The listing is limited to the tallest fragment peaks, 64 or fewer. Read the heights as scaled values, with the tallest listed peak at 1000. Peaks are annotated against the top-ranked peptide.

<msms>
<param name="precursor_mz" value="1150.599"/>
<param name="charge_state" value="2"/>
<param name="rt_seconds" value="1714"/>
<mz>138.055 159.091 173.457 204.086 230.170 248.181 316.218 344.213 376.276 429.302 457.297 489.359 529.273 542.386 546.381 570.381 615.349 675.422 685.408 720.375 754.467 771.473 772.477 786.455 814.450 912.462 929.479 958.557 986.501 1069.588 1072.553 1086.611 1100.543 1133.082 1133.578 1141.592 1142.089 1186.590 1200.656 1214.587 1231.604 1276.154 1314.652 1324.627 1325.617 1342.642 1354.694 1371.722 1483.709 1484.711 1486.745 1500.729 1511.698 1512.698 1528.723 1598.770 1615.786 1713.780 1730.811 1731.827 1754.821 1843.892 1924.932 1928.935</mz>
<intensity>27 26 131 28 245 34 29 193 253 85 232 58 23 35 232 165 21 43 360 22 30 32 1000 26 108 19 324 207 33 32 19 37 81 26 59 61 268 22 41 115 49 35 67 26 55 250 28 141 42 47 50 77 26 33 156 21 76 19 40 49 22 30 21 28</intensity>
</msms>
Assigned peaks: 376.276 y1; 489.359 y2; 546.381 y3; 675.422 y4; 772.477 y5; 958.557 y6; 1086.611 y7; 1200.656 y8; 1371.722 y10; 1486.745 y11; 1615.786 y12; 1730.811 y13; 1843.892 y14; 344.213 b1; 457.297 b2; 570.381 b3; 685.408 b4; 814.450 b5; 929.479 b6; 986.501 b7; 1100.543 b8; 1214.587 b9; 1342.642 b10; 1528.723 b11; 1754.821 b13; 1924.932 b15; 754.467 y5-H2O; 1069.588 y7-NH3; 1354.694 y10-NH3; 1598.770 y12-NH3; 1713.780 y13-NH3; 1324.627 b10-H2O; 1325.617 b10-NH3; 1511.698 b11-NH3; 316.218 a1; 429.302 a2; 542.386 a3; 786.455 a5; 1072.553 a8; 1186.590 a9; 1314.652 a10; 1500.729 a11; 1141.592 precursor-H2O++; 1142.089 precursor-NH3++; 159.091 imm. W; 230.170 tag ion; 1512.698 b11-NH3 iso1; 1731.827 y13 iso1
Interpretation: [TMT6plex]-NLIDEDGNNQWPEGLK[TMT6plex]
ID confidence: firm, 99%
Modifications: a TMT 6/10/11-plex tag on the N-terminus and a TMT 6/10/11-plex tag on K16
Molecular formula: C95[13C]8H160N24[15N]2O33
From protein: Importin-5 (IPO5, O00410)
Taxon: Homo sapiens

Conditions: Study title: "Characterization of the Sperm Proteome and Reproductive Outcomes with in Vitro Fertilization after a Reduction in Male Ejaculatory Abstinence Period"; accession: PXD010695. organism=Homo sapiens. Sample details: material: sperm from semen; clinical group: normal. The enzyme used for digestion was trypsin. The measurements used Orbitrap Fusion as the mass spectrometer and HCD for fragmentation.